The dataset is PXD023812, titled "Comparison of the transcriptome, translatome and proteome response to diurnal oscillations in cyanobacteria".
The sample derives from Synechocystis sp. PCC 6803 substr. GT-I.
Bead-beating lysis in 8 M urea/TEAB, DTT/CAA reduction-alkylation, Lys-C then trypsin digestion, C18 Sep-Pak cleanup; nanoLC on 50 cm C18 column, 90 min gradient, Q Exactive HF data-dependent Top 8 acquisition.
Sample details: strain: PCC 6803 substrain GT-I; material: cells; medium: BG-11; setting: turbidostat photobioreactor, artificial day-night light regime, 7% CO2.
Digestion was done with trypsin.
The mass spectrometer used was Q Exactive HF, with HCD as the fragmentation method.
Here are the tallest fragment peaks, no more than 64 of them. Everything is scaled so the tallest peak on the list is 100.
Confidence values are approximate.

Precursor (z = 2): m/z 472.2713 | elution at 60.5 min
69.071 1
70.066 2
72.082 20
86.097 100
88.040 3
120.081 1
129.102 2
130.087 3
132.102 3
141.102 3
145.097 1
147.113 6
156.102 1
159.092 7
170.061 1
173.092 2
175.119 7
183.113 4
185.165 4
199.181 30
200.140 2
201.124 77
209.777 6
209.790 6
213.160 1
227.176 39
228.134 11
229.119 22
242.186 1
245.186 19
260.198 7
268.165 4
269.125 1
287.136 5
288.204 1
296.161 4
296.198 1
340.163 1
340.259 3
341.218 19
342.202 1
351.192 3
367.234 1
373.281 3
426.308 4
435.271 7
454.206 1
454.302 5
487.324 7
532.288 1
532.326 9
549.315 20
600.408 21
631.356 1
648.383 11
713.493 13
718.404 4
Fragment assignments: 72.082 V immonium | 86.097 L/I immonium | 120.081 F immonium | 175.119 y1 | 268.165 a3 | 288.204 y2 | 296.161 b3 | 435.271 y3 | 532.288 y4-17 | 549.315 y4 | 631.356 y5-17 | 648.383 y5
Best hit: [-17.0265]-QAIVNFIR [99%]
Precursor mass error: -0.7 ppm | Bonds covered: 5 of 7 | Protein match: Uncharacterized protein sll1526 (sll1526, P74360) | Species: Synechocystis sp. | Precursor neutral mass: 942.528 Da | Stretches of unproven order: Q1-I3